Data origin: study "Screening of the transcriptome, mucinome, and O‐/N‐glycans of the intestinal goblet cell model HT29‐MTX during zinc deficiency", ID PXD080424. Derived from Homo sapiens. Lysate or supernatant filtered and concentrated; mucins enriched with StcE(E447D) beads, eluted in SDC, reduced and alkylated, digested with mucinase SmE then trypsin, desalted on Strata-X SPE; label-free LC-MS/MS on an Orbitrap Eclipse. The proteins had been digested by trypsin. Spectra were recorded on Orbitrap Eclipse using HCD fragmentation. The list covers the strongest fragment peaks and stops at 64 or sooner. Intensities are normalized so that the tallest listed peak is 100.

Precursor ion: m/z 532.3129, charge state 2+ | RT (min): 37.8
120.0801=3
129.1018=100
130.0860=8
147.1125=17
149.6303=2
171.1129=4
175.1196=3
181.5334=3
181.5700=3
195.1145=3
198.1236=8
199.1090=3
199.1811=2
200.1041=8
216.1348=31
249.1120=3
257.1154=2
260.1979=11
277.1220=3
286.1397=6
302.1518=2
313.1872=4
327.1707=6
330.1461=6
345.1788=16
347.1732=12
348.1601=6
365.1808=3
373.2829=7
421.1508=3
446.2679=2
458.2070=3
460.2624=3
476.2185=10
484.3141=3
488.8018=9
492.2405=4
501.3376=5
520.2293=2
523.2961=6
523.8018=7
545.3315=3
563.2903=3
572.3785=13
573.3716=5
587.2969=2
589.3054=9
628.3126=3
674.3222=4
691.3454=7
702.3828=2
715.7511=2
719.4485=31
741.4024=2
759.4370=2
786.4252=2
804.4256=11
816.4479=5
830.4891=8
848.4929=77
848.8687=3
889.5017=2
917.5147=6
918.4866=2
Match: SKEFAQIIK
Estimated probability: 0.99
Close rivals: none close
Mods: none | Molecular formula: C49H82N12O14 | Theoretical neutral mass: 1062.6073 Da | Matched intensity: 82% | Backbone bonds with an ion: 8 of 8 | Species: Homo sapiens | Precursor neutral mass: 1062.611 Da | Residues whose order the peaks leave open: none
Fragment annotation: y1 (147.1125) | y2 (260.1979) | y3 (373.2829) | y4 (501.3376) | y5 (572.3785) | y6 (719.4485) | y7 (848.4929) | y8²⁺ (488.8018) | b2 (216.1348) | b3 (345.1788) | b5 (563.2903) | b6 (691.3454) | b7 (804.4256) | b8 (917.5147) | y1-H2O (129.1018) | y1-NH3 (130.0860) | y4-NH3 (484.3141) | y7-H2O (830.4891) | b2-H2O (198.1236) | b2-NH3 (199.1090) | b3-H2O (327.1707) | b6-NH3 (674.3222) | b7-H2O (786.4252) | precursor-NH3²⁺ (523.8018) | internal-AQ (200.1041) | internal-EF (277.1220) | internal-AQI (313.1872) | internal-EFA-H2O (330.1461) | internal-FAQ (347.1732) | internal-EFA (348.1601) | internal-EFAQ (476.2185) | Imm-F (120.0801)